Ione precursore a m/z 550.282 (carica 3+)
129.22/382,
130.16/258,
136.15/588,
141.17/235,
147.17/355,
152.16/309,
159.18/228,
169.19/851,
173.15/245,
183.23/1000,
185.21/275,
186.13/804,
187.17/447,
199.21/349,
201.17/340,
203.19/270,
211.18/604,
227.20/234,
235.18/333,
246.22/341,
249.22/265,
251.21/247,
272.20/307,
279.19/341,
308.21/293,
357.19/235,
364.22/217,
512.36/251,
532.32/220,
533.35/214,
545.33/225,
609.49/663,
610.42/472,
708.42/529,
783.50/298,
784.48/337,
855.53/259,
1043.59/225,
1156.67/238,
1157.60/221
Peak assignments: 147.17 (y1); 246.22 (y2); 512.36 (y4); 609.49 (y5); 1043.59 (y9); 1156.67 (y10); 186.13 (b2); 129.22 (y1-H2O); 357.19 (y3-H2O)
Candidate: GQPPIIDGDFPHEVK 0.99
Formula: C75H113N19O23
Calculated mass: 1647.8257 Da
Explained intensity: 24%
Bonds covered: 7 of 14
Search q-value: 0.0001
Protein: Nuclear migration protein nudC (LOC408304, A0A7M7TEQ7)
Precursor neutral mass: 1647.824 Da

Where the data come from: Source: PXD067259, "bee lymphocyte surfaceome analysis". This one is from Apis mellifera. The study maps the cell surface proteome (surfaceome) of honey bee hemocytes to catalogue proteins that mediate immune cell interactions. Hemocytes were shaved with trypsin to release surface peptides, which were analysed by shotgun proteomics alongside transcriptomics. The sample: material: hemocytes; extract: cell-surface tryptic shaving peptides. The proteins underwent trypsin digestion. The instrument was Orbitrap Exploris 240, and the fragmentation method was HCD. Expect fragment mass errors of up to 0.5 m/z.